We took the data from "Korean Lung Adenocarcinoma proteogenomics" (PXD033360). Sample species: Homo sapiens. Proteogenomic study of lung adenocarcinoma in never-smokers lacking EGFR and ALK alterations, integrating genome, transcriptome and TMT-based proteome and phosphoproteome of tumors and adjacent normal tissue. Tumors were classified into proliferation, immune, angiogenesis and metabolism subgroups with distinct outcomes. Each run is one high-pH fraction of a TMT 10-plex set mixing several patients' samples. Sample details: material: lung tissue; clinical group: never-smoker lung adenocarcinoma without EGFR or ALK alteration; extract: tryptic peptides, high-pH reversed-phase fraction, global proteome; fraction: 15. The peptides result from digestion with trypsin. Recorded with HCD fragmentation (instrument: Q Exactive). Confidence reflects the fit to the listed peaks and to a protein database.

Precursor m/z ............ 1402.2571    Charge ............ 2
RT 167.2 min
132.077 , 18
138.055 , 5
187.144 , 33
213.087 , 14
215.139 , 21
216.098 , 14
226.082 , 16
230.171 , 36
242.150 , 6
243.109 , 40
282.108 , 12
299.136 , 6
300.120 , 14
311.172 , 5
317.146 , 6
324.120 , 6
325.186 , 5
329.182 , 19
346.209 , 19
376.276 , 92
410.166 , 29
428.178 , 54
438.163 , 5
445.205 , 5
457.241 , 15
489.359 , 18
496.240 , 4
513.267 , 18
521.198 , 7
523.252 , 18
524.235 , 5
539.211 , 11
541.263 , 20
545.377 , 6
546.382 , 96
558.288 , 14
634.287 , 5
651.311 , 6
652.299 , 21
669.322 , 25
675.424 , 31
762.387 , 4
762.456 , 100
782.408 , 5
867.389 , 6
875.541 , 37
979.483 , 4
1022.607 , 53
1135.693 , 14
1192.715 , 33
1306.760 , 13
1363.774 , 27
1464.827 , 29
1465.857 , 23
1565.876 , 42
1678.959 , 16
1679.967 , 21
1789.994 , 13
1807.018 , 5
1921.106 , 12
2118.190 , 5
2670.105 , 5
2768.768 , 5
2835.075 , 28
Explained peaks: 187.144 a2 | 213.087 internal-PD | 215.139 b2 | 216.098 internal-SQ | 230.171 whole tag | 242.150 internal-QL | 243.109 internal-NQ | 282.108 internal-PDS-H2O | 300.120 internal-PDS | 311.172 b3-H2O | 329.182 b3 | 376.276 y1 | 428.178 internal-QPDS | 457.241 b4 | 489.359 y2 | 541.263 internal-PDSQL | 546.382 y3 | 651.311 b6-H2O | 652.299 b6-NH3 | 669.322 b6 | 675.424 y4 | 762.456 y5 | 867.389 b8-NH3 | 875.541 y6 | 979.483 b9-H2O | 1022.607 y7 | 1135.693 y8 | 1192.715 y9 | 1306.760 y10 | 1363.774 y11 | 1464.827 y12 | 1565.876 y13 | 1678.959 y14 | 1679.967 y14 isotope | 1789.994 y15-NH3 | 1807.018 y15
Plausible peptides:
1. TLNQPDSQLQLTTGNGLFLSEGLK[+229.1629], near certain, 99%
PTMs: a TMT 6/10/11-plex tag on K24
Molecular formula: C120[13C]4H204N31[15N]O41
Theoretical neutral mass: 2802.4966 Da
Error: +1.1 ppm
Intensity explained: 77%
From protein: Alpha-1-antitrypsin (SERPINA1, P01009)
Precursor neutral mass: 2802.500 Da
Order taken from the database: T1-L2, P5-D6, S7-L9